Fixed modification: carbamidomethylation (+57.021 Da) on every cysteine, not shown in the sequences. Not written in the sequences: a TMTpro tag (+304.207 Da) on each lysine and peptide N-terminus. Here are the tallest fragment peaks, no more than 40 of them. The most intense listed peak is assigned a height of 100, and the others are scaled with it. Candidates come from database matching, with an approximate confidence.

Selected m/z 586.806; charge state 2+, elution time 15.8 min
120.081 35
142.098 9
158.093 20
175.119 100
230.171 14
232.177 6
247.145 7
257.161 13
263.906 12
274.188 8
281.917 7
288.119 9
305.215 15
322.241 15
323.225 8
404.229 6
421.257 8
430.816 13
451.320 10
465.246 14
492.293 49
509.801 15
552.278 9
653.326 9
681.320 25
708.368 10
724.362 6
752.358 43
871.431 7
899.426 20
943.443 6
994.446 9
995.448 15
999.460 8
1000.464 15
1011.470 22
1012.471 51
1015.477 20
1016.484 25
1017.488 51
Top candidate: CSEAFVR
Confidence: 99%
Alternative assignments: nothing close
Modifications: only the fixed ones; Formula: C44[13C]7H82N12[15N]2O15S; Calculated monoisotopic mass: 1171.5980 Da; Explained intensity: 56%; Bond coverage: 6 of 6; Protein match: Carnitine O-palmitoyltransferase 2, mitochondrial (Cpt2, P18886); Location: 512-518; Measured neutral mass: 1171.597 Da; Residues the ladder does not order: none
Peak annotations:
120.081: Imm-F
158.093: y1-NH3
175.119: y1
247.145: int FV
257.161: y2-NH3
274.188: y2
288.119: int SEA
305.215: whole tag
404.229: y3-NH3
421.257: y3
465.246: b1
492.293: y4
552.278: b2
653.326: a3
681.320: b3
708.368: y6
724.362: a4
752.358: b4
871.431: a5
899.426: b5

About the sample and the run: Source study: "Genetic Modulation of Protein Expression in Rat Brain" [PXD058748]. Organism(s): Rattus norvegicus. Experimental condition: material: whole brain. Proteins were cut into peptides with trypsin. Run on Orbitrap Fusion, fragmented with HCD.